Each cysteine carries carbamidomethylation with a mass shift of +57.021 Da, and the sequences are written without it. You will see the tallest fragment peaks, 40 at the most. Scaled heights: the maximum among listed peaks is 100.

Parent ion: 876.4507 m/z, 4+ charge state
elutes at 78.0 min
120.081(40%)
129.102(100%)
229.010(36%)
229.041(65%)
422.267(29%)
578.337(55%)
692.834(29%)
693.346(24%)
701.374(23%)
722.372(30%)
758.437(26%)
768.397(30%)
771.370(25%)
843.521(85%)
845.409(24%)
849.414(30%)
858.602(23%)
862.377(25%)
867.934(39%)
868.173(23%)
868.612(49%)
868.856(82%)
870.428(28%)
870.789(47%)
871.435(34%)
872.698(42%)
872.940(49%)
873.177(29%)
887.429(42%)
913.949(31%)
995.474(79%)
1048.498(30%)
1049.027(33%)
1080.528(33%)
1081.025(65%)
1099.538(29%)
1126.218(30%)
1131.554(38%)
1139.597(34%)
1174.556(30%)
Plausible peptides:
  KGLFRAAVPSGASTGIYEALELRDNDKTRYM(+15.99)G 90%
Monoisotopic mass: 3501.7675 Da; Mass error: +1.8 ppm; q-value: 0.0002; Protein: Alpha-enolase (ENO1, P06733); Protein's organism: Homo sapiens
What each peak is:
mz,ion
120.081,Imm-F
422.267,b8^2
578.337,b12^2
692.834,y11^2
771.370,y6
843.521,b8
849.414,y14^2
887.429,y24^3
913.949,y15^2
995.474,y16^2
1080.528,y18^2
1081.025,y18^2 iso1
1174.556,y20^2

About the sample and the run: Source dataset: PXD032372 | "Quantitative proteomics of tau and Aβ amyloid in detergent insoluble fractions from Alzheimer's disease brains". Organism(s): Homo sapiens. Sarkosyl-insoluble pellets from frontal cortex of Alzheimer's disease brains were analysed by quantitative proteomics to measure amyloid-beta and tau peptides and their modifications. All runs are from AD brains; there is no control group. Recorded for this sample: material: frontal cortex; clinical group: Alzheimer's disease. Protein cleavage by Lys-N. The fragmentation method was HCD, and the measurements were made on Orbitrap Eclipse.